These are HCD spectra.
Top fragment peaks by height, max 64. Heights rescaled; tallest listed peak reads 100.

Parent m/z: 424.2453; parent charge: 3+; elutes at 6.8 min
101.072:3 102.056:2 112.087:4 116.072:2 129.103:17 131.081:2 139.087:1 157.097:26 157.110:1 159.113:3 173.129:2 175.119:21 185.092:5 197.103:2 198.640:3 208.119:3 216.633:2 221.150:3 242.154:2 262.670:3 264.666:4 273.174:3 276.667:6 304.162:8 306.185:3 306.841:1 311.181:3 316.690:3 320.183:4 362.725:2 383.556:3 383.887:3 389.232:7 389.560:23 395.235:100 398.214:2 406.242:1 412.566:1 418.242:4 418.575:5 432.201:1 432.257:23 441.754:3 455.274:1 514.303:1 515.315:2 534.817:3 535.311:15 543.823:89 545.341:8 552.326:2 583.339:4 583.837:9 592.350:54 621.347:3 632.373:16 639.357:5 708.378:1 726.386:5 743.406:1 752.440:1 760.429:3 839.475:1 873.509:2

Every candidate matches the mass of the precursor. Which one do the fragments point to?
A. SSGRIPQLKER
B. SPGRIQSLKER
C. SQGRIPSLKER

Choice B (SPGRIQSLKER).

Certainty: confident
Ion assignments:
* 175.119 = y(1)+ +R
* 304.162 = y(2)+ +E
* 432.257 = y(3)+ +K
* 216.633 = y(3)++
* 545.341 = y(4)+ +L
* 273.174 = y(4)++
* 632.373 = y(5)+ +S
* 316.690 = y(5)++
* 760.429 = y(6)+ +Q
* 873.509 = y(7)+ +I
* 515.315 = y(8)++ +R
* 543.823 = y(9)++ +G
* 592.350 = y(10)++ +P
* 395.235 = y(10)+++
* 185.092 = b(2)+ +SP
* 398.214 = b(4)+ +GR
* 639.357 = b(6)+ +IQ
* 320.183 = b(6)++
* 726.386 = b(7)+ +S
* 839.475 = b(8)+ +L
* 157.110 = y(1)-H2O+
* 208.119 = y(3)-NH3++
* 743.406 = y(6)-NH3+
* 534.817 = y(9)-H2O++
* 535.311 = y(9)-NH3++
* 583.339 = y(10)-H2O++
* 583.837 = y(10)-NH3++
* 621.347 = b(6)-H2O+
* 311.181 = b(6)-H2O++
* 708.378 = b(7)-H2O+
* 157.097 = a(2)+
* 418.242 = precursor-H2O+++
* 418.575 = precursor-NH3+++
* 455.274 = GRIQ internal
* 552.326 = PGRIQ internal
* 101.072 = Imm-Q
* 102.056 = Imm-E
* 112.087 = Imm-R-NH3